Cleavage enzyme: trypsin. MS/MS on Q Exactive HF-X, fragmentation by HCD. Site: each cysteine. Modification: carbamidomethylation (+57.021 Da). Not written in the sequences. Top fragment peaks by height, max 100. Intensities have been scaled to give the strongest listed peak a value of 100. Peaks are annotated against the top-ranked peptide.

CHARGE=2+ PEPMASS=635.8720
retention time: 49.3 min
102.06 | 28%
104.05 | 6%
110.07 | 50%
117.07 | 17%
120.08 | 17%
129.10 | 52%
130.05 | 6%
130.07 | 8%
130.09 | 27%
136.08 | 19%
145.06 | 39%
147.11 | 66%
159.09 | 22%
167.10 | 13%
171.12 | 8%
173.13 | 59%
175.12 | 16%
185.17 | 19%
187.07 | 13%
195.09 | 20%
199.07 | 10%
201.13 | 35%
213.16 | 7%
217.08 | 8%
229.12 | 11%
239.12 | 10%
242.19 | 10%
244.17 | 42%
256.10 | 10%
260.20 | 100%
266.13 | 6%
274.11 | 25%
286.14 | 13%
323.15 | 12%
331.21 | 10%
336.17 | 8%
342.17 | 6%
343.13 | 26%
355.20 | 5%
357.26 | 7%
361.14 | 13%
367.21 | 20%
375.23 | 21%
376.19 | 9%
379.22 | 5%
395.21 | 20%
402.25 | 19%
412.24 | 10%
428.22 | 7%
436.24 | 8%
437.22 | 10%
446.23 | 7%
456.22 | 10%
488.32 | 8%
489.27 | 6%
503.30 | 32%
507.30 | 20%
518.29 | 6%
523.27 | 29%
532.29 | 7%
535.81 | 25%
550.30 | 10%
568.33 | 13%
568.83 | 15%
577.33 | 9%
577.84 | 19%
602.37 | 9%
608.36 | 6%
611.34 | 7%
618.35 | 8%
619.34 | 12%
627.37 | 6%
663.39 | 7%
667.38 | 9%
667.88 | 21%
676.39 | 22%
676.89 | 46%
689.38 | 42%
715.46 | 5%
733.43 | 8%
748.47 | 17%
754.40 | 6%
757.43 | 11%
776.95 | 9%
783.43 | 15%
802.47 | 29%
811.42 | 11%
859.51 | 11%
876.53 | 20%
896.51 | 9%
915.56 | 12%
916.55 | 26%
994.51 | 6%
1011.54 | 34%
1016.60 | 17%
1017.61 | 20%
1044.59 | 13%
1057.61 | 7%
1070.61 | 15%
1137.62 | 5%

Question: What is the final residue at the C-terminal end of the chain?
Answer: K (lysine).

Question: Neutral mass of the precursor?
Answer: Using (m/z − 1.00728) × 2, the mass is 1269.729 Da.

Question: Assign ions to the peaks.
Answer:
| m/z | ion |
|---|---|
| 110.07 | H immonium |
| 120.08 | F immonium |
| 129.10 | y1-H2O |
| 130.09 | y1-NH3 |
| 147.11 | y1 |
| 173.13 | a2 |
| 201.13 | b2 |
| 242.19 | y2-H2O |
| 260.20 | y2 |
| 323.15 | internal GHQ |
| 367.21 | a4 |
| 375.23 | y3 |
| 376.19 | internal FLD |
| 379.22 | internal HQI |
| 395.21 | b4 |
| 436.24 | internal LGHQ |
| 488.32 | y4 |
| 507.30 | y8(2+) |
| 523.27 | b5 |
| 535.81 | y9(2+) |
| 618.35 | b6-H2O |
| 748.47 | y6 |
| 783.43 | b7 |
| 859.51 | y7-NH3 |
| 876.53 | y7 |
| 896.51 | b8 |
| 994.51 | b9-NH3 |
| 1011.54 | b9 |
| 1070.61 | y9 |

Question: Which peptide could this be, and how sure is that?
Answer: SLGHQIFLDLK (very strong)
Likely co-fragmented peptide: DLGANSLQVLSR (2+, m/z 636.86): y1 175.12, b2 229.12, b3 286.14, y5 602.37, y6 715.46, y10 1044.59